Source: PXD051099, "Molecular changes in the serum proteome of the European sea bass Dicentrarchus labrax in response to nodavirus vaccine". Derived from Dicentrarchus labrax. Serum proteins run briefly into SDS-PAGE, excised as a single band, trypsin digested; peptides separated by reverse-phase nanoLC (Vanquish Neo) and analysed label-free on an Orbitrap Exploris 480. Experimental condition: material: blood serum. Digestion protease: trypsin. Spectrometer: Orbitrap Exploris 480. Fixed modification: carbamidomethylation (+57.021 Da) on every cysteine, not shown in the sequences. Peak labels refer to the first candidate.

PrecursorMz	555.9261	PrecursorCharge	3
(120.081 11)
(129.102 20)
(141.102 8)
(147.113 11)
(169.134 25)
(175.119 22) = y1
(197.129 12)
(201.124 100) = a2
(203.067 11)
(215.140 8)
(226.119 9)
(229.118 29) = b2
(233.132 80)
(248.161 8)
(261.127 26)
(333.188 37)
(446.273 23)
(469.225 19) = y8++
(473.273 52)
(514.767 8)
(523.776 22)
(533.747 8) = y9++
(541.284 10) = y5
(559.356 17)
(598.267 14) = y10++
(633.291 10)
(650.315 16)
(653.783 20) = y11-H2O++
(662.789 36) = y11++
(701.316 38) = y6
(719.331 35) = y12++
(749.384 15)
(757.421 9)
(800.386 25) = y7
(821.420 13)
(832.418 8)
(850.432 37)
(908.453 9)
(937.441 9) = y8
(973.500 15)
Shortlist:
1) DLIEEEHVCSAAHR (very strong, 99%)
Modified residues: only the fixed ones; Molecular formula: C68H108N22O25S; Calculated mass: 1664.7577 Da; Error: -0.7 ppm; Intensity explained: 41%; Cleavages seen: 9 of 13; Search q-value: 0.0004; Protein match: Complement C3 (LOC127354389, A0A8C4HN87); Observed mass: 1664.756 Da; Residues the ladder does not order: D1-L2, S10-H13